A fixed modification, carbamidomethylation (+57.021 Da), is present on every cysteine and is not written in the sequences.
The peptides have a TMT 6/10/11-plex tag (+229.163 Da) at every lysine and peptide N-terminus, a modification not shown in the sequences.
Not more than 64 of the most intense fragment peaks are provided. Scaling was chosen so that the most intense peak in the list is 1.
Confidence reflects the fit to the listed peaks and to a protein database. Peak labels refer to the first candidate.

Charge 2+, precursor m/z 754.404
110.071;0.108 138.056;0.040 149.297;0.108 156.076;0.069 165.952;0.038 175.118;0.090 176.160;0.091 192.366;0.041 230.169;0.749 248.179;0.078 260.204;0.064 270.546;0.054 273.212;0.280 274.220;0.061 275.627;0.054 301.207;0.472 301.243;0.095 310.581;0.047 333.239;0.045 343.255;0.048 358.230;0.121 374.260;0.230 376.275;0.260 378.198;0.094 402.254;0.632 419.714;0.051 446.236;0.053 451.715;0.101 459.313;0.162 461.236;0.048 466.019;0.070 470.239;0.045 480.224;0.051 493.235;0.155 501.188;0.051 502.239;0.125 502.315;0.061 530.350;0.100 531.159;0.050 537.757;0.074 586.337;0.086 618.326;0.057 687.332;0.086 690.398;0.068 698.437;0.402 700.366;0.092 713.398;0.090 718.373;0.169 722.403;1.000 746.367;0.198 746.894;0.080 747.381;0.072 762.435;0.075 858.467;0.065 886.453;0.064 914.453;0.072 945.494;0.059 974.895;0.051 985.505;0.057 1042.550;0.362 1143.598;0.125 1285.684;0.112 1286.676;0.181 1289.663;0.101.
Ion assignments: y1 +K at 376.28, y5 at 762.44, b1 +A at 301.21, b2 +T at 402.25, b4 +PS at 586.34, b5 +C at 746.37, b7 +PA at 914.45, y2-CH4SO at 459.31, y3-CH4SO at 530.35, y5-CH4SO at 698.44, y6-CH4SO at 858.47, y7-CH4SO at 945.49, y8-CH4SO at 1042.55, y9-CH4SO at 1143.60, a1 at 273.21, a2 at 374.26, a5 at 718.37, prec-CH4SO++ at 722.40, cleaved tag at 230.17
ID: ATPSCPAAM(+15.99)K
Est. probability: 99%
Next best: nothing close
PTMs: oxidation on M9
Monoisotopic mass: 1506.7940 Da
From protein: Transmembrane protein 214 (Tmem214, Q8BM55)
Protein positions: 373-382
Taxon: Mus musculus
Precursor neutral mass: 1506.793 Da
Order not shown by the fragments: P3-S4, P6-A7, A8-M9

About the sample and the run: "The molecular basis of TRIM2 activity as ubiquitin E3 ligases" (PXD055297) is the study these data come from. The study's record names Homo sapiens and Mus musculus. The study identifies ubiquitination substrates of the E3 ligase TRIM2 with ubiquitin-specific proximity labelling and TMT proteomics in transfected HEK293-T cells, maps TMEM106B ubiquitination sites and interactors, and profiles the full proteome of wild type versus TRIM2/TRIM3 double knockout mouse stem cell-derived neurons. Recorded for this sample: method: TMT isobaric labelling, high pH reversed-phase fractionation, nanoLC-MS/MS DDA; fraction: fraction 10. Digestion was done with trypsin. These are HCD spectra.